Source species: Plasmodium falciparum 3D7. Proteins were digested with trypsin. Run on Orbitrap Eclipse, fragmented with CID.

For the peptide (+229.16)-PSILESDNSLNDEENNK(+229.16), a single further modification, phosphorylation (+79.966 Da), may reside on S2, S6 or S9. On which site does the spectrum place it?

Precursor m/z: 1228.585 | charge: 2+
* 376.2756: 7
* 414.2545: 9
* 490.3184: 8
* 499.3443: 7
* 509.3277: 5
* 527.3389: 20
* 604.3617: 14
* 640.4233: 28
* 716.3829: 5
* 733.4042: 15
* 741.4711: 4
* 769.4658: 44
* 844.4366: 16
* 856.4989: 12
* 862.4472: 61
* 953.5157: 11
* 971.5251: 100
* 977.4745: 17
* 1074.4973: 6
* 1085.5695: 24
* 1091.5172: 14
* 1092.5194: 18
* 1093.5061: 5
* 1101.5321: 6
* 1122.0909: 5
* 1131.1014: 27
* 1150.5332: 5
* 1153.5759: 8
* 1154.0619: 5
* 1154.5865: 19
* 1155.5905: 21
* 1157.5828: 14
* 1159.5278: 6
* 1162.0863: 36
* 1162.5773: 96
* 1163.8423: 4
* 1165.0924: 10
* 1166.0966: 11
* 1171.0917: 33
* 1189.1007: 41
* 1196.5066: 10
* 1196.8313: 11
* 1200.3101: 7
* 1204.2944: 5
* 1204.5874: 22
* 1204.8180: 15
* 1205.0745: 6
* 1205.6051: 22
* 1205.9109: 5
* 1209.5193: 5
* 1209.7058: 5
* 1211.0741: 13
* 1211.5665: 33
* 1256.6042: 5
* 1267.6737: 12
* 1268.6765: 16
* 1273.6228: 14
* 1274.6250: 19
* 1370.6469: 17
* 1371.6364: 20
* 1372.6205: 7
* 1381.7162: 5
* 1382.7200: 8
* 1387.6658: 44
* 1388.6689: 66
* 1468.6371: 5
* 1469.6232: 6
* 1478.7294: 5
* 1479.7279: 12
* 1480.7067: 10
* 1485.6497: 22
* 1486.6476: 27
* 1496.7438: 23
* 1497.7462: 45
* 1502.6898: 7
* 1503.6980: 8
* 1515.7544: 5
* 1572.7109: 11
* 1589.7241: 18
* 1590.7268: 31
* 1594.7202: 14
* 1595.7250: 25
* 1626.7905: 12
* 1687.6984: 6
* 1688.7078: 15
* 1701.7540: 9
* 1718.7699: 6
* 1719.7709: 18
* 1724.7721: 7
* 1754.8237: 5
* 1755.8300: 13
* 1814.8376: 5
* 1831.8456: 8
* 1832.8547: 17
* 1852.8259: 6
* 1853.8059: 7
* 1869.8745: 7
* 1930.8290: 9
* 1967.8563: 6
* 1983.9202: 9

b7+ at 971.5251, b8+ at 1085.5695 and y10+ at 1485.6497 will fit S9 but will not fit S6. Supporting ion data: b4+ at 640.4233, b5+ at 769.4658 and b7+ at 971.5251. Fit: S9, not S2. The position is S9, as in (+229.16)-PSILESDNS(+79.97)LNDEENNK(+229.16).

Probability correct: 0.99
Assigned peaks:
y1+ +K(+229.16): 376.28
y2+ +N: 490.32
y3+ +N: 604.36
y4+ +E: 733.40
y5+ +E: 862.45
y6+ +D: 977.47
y7+ +N: 1091.52
y10+ +NS(+79.97)L: 1485.65
y12+ +SD: 1687.70
b2+ +(+229.16)-PS: 414.25
b3+ +I: 527.34
b4+ +L: 640.42
b5+ +E: 769.47
b6+ +S: 856.50
b7+ +D: 971.53
b8+ +N: 1085.57
b12+: 1594.72
y4-NH3+: 716.38
y5-H2O+: 844.44
y7-NH3+: 1074.50
y9-H3PO4+: 1273.62
y10-H3PO4+: 1387.67
y11-H3PO4+: 1502.69
y12-H3PO4+: 1589.72
y13-H3PO4+: 1718.77
y14-H3PO4+: 1831.85
b3-H2O+: 509.33
b7-H2O+: 953.52
b9-H3PO4+: 1154.59
b10-H3PO4+: 1267.67
b11-H3PO4+: 1381.72
b12-H3PO4+: 1496.74
b14-H3PO4+: 1754.82
a3+: 499.34
a5+: 741.47
y7+ M+1: 1092.52
b9-H3PO4+ M+1: 1155.59
b10-H3PO4+ M+1: 1268.68
y9-H3PO4+ M+1: 1274.63
y10-H3PO4+ M+1: 1388.67
y10+ M+1: 1486.65
y11-H3PO4+ M+1: 1503.70
y12-H3PO4+ M+1: 1590.73
b12+ M+1: 1595.73